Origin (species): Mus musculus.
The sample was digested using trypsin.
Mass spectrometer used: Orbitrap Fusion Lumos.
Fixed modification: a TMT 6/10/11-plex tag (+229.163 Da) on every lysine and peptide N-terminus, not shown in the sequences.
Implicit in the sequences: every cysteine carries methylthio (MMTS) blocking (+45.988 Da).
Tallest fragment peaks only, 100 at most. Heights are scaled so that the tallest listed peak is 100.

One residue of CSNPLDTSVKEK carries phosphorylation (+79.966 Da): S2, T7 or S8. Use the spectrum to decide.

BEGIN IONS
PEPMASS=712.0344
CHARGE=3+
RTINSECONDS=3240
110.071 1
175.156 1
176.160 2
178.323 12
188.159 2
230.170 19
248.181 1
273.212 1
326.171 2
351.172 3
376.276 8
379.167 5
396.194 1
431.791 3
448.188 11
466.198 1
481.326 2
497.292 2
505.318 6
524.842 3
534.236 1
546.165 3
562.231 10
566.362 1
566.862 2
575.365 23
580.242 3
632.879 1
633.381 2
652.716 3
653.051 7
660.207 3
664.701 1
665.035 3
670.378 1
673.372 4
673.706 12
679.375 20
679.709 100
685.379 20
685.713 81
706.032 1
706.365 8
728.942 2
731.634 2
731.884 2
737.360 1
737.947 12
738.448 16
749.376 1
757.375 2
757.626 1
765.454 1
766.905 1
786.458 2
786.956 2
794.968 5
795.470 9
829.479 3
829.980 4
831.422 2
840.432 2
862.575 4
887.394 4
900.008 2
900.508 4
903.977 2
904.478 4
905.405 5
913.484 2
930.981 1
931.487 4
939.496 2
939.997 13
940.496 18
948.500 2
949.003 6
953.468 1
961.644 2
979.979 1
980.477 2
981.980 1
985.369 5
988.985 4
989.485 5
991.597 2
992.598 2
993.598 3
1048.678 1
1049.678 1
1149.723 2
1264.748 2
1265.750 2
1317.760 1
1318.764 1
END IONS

Assigned site S2: CS[+79.9663]NPLDTSVKEK. When tested against y(6) 2+ at 575.365, y(9) 2+ at 737.947 and y(10) 2+ at 794.968, the placement at S2 holds and the placement at T7 does not. The fragment evidence, y(6) 2+ at 575.365, y(9) 2+ at 737.947 and y(10) 2+ at 794.968, agrees with S2 but not with S8.

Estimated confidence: near certain, 99%
Fragment assignments:
575.37  y(6) 2+
679.38  prec-H3PO4 3+
230.17  intact tag
738.45  y(9) 2+ isotope
737.95  y(9) 2+
448.19  b(2)-H3PO4
562.23  b(3)-H3PO4
795.47  y(10) 2+ isotope
706.37  prec-NH3 3+
376.28  y(1)
505.32  y(2)
794.97  y(10) 2+
379.17  b(1)
985.37  b(6)
887.39  b(6)-H3PO4
829.98  y(11)-H3PO4 2+ isotope
862.58  y(3)
829.48  y(11)-H3PO4 2+
351.17  a(1)
431.79  y(3) 2+
524.84  y(5) 2+
660.21  b(3)
546.17  b(2)
481.33  y(4) 2+
1149.72  y(6)
786.96  y(10)-NH3 2+ isotope
786.46  y(10)-NH3 2+
728.94  y(9)-H2O 2+
1265.75  y(7) isotope
633.38  y(7) 2+ isotope
326.17  internal PLD
1264.75  y(7)
566.86  y(6)-H2O 2+ isotope
961.64  y(4)
632.88  y(7) 2+
566.36  y(6)-H2O 2+
706.03  prec-H2O 3+
1048.68  y(5)